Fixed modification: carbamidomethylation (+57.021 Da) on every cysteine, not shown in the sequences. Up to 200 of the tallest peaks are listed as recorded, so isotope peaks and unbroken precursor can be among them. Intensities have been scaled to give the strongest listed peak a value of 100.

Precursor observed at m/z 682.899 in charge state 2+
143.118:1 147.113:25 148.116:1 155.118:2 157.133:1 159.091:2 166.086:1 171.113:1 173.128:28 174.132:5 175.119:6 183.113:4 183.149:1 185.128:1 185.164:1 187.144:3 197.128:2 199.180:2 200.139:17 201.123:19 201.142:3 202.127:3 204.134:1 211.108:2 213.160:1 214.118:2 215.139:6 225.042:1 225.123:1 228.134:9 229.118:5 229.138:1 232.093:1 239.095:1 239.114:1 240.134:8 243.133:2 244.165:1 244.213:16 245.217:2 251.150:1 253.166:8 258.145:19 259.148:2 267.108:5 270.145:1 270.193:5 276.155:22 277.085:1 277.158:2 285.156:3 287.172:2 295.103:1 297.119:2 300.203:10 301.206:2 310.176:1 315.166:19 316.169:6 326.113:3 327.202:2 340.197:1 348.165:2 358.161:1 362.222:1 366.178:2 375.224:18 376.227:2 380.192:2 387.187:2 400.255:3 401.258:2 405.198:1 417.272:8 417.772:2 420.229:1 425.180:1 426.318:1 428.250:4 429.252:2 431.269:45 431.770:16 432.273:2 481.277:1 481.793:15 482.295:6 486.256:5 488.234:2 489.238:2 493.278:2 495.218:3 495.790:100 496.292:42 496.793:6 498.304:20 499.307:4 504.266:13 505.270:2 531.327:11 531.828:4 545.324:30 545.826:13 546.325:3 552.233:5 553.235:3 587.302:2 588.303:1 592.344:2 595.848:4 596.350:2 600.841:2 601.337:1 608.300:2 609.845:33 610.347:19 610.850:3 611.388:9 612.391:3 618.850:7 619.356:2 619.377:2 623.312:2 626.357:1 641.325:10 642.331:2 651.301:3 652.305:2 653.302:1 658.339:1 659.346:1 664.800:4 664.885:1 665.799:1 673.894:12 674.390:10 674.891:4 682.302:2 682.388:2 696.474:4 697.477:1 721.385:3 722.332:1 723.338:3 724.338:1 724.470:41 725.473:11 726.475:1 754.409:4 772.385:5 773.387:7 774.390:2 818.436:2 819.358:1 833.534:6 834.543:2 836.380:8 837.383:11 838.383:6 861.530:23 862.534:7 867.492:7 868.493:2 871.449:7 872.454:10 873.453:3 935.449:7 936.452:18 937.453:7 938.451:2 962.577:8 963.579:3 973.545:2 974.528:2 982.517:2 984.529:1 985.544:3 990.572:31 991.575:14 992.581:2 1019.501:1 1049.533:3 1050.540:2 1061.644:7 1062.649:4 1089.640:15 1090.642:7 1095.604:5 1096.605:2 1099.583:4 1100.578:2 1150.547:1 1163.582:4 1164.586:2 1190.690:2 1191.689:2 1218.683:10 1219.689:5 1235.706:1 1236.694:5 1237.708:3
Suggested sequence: IRLDILHEVEK, 99%
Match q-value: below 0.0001
From protein: fructose-bisphosphate aldolase (EHI_098570, C4LXD7)
Position in protein: 209-219
Measured neutral mass: 1363.783 Da
Identified fragments: 147.11 y1, 148.12 y1 isotope, 229.12 int(LD), 239.11 int(HE-CO), 251.15 int(LH), 253.17 b2-NH3, 258.15 y2-H2O, 259.15 y2-H2O isotope, 267.11 int(HE), 270.19 b2, 276.16 y2, 277.16 y2 isotope, 348.17 int(HEV-H2O), 358.16 int(EVE), 366.18 int(HEV), 375.22 y3, 376.23 y3 isotope, 380.19 int(LHE), 431.27 b7++, 431.77 b7++ isotope, 432.27 b7++ 2nd isotope, 481.28 b4-NH3, 486.26 y4-H2O, 493.28 int(ILHE), 495.22 int(HEVE), 495.79 b8++, 496.29 b8++ isotope, 496.79 b8++ 2nd isotope, 498.30 b4, 499.31 b4 isotope, 504.27 y4, 505.27 y4 isotope, 545.32 b9++, 545.83 b9++ isotope, 546.33 b9++ 2nd isotope, 600.84 b10-H2O++, 609.85 b10++, 610.35 b10++ isotope, 610.85 b10++ 2nd isotope, 611.39 b5, 612.39 b5 isotope, 623.31 y5-H2O, 626.36 y10++, 641.33 y5, 642.33 y5 isotope, 673.89 precursor-H2O++, 674.39 precursor-H2O++ isotope, 674.89 precursor-H2O++ 2nd isotope, 696.47 a6, 697.48 a6 isotope, 724.47 b6, 725.47 b6 isotope, 726.48 b6 2nd isotope, 754.41 y6, 833.53 a7, 834.54 a7 isotope, 861.53 b7, 862.53 b7 isotope, 867.49 y7, 868.49 y7 isotope, 962.58 a8, 963.58 a8 isotope, 973.55 b8-NH3, 982.52 y8, 990.57 b8, 991.58 b8 isotope, 992.58 b8 2nd isotope, 1061.64 a9, 1062.65 a9 isotope, 1089.64 b9, 1090.64 b9 isotope, 1095.60 y9, 1096.61 y9 isotope, 1190.69 a10, 1191.69 a10 isotope, 1218.68 b10, 1219.69 b10 isotope
Probably co-isolated: SLNIVNAVM[Oxidation]EEK (2+, m/z 681.85): 201.12 b2, 315.17 b3, 405.20 y3, 428.25 b4, 552.23 y4, 651.30 y5, 836.38 y7, 935.45 y8

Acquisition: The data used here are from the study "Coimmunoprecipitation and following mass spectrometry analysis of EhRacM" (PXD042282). Species of origin: Entamoeba histolytica HM-1:IMSS. The proteins had been digested by trypsin. MS instrument: Orbitrap Fusion Lumos.